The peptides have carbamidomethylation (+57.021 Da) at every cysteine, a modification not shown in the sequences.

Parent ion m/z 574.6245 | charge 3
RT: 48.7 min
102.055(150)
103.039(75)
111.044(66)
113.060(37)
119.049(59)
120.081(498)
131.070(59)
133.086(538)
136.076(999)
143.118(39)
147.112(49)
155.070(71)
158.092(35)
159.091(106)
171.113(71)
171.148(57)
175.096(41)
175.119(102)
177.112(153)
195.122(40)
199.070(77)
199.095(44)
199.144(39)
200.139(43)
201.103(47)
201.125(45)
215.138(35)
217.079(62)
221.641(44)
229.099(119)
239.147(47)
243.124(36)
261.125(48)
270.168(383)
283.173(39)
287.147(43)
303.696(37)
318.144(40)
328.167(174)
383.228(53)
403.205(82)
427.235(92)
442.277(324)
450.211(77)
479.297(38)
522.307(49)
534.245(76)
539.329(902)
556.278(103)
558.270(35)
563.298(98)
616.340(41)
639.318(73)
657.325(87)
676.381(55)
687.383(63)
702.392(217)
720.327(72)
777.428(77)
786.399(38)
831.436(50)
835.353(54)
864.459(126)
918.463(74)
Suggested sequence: PMVVETFSEYPPLGR
Confidence: very strong
Molecular formula: C79H120N18O23S; Intensity explained: 64%; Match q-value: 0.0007; Stretches of unproven order: P1-M2, P12-G14
What each peak is:
  136.076 immonium Y
  539.329 y5
  120.081 immonium F
  270.168 y5 2+
  442.277 y4
  702.392 y6
  328.167 b3
  102.055 immonium E
  229.099 b2
  556.278 b5
  175.119 y1
  427.235 b4
  657.325 b6
  199.070 SE-H2O internal
  918.463 y8
  639.318 b6-H2O
  171.113 LG internal
  217.079 SE internal
  171.148 VV-CO internal
  831.436 y7
  522.307 y5-NH3
  201.103 a2
  221.641 y4 2+
  199.144 VV internal
  143.118 LG-CO internal
  158.092 y1-NH3

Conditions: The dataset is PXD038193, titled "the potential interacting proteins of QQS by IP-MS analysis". Organism of origin: Arabidopsis thaliana. The sample was digested using trypsin. The peptide ions were fragmented by HCD; the mass spectrometer was LTQ.